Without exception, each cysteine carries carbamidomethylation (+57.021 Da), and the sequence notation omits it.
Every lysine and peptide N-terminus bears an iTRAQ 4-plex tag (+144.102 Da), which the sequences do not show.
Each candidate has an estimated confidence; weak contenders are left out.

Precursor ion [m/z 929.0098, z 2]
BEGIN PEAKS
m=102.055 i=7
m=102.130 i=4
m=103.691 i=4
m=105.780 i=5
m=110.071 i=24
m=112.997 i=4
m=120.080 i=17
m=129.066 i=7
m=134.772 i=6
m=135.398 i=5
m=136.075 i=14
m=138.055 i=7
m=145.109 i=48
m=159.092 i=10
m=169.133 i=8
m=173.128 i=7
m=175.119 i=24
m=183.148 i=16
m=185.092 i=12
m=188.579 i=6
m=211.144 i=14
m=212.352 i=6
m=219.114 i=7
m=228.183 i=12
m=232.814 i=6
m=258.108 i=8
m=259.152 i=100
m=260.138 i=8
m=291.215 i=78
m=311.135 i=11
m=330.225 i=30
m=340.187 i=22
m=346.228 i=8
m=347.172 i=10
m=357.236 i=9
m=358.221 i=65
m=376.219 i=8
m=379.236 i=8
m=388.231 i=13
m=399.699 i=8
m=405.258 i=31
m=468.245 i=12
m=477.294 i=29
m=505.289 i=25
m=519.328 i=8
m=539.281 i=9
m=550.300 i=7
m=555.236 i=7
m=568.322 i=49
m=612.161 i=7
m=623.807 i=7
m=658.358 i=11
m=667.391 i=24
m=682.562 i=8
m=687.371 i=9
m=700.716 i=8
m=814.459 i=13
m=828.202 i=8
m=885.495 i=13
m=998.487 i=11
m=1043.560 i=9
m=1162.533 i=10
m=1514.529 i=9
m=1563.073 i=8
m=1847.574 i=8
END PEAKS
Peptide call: NVFPLEQAFVYNK
Certainty: 99%
Mods: only the fixed ones
Calculated monoisotopic mass: 1856.0076 Da
Explained intensity: 66%
From protein: Alpha-N-acetylglucosaminidase (Naglu, O88325)
Location: 698-710
Species: Mus musculus
Precursor neutral mass: 1856.005 Da
Explained peaks: 291.215: y1 | 405.258: y2 | 568.322: y3 | 667.391: y4 | 814.459: y5 | 885.495: y6 | 259.152: b1 | 358.221: b2 | 505.289: b3 | 1043.560: b8 | 388.231: y2-NH3 | 330.225: a2 | 477.294: a3 | 183.148: int PL-CO | 211.144: int PL | 219.114: int AF | 258.108: int EQ | 340.187: int PLE | 347.172: int QAF | 468.245: int PLEQ | 539.281: int PLEQA | 102.055: E immonium | 120.080: F immonium | 136.075: Y immonium | 145.109: cleaved tag

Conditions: The sample derives from Mus musculus. Recorded for this sample: material: sperm; itraq mix: Cmtm4 knockout and wild type. Protease used: trypsin. Measurements were performed with Q Exactive as the instrument.